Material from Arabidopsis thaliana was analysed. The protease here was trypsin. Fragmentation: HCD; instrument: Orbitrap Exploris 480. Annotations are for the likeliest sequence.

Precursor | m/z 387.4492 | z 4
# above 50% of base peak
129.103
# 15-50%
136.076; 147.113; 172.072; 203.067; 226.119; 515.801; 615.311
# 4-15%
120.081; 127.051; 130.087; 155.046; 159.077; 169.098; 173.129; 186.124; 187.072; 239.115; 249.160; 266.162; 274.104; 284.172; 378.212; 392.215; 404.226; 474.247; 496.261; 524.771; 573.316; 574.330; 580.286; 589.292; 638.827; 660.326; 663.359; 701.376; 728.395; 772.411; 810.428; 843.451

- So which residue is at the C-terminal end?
  Residue: lysine (K).

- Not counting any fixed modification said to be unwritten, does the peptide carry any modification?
  Modifications to report: none.

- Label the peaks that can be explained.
    129.103 a2
  147.113 y1
  172.072 internal GN
  810.428 y6
  130.087 y1-NH3
  524.771 y8²⁺
  474.247 y7²⁺
  589.292 y9²⁺
  580.286 y9-H2O²⁺
  284.172 y2
  239.115 internal TH
  663.359 y5
  120.081 Imm-F
  266.162 y2-H2O
  638.827 y10²⁺

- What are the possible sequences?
  VGNVETHFIEHHK (high, 99%)

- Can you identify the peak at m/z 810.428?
  For m/z 810.428, the assignment is y6: the last 6 residues (FIEHHK), charge 1+.

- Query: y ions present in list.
  y1, y2, y5, y6, y7, y8, y9 and y10.